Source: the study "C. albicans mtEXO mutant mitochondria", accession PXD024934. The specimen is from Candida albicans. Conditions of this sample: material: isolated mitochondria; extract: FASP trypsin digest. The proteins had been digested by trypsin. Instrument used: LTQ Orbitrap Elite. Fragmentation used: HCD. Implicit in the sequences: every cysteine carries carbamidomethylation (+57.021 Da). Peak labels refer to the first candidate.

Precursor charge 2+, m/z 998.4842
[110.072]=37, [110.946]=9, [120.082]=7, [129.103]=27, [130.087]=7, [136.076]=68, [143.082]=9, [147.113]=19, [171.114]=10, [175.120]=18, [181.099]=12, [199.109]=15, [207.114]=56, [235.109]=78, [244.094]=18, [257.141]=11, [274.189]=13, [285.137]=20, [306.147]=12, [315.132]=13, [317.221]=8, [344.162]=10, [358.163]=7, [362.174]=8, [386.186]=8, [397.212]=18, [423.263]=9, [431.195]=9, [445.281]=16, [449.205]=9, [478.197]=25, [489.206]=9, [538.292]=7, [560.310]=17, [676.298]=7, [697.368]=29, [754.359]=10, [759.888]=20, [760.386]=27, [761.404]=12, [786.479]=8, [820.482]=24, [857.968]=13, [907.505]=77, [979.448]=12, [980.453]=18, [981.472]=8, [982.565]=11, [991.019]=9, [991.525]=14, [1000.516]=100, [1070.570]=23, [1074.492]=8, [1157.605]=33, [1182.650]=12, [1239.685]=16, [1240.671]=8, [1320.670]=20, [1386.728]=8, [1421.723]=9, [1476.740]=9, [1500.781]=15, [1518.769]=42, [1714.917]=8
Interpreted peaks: immonium H (110.072), y1-H2O (129.103), y1-NH3 (130.087), immonium Y (136.076), internal-AA (143.082), y1 (147.113), internal-GL (171.114), internal-PT-H2O (181.099), internal-PT (199.109), a2 (207.114), b2 (235.109), internal-DQ (244.094), b3 (306.147), internal-AAGD (315.132), y3 (317.221), internal-PTY-H2O (344.162), internal-PTY (362.174), y4 (445.281), internal-PTYS (449.205), b5 (478.197), y5 (560.310), b7 (676.298), y6 (697.368), y13 2+ (759.888), y13 2+ M+1 (760.386), y8 (907.505), y9 (1070.570), y10 (1157.605), y11 (1320.670), y12 (1421.723), y13 (1518.769)
Shortlist:
  YAAGDPTYSYPIHDQGLK (prob. 99%)
Bonds covered: 13 of 17 | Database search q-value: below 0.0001 | Protein match: Phm7p (PHM7, A0A1D8PI19) | Position in protein: 703-720 | Residues the ladder does not order: Y1-A2, G4-D5, P11-I12, G16-L17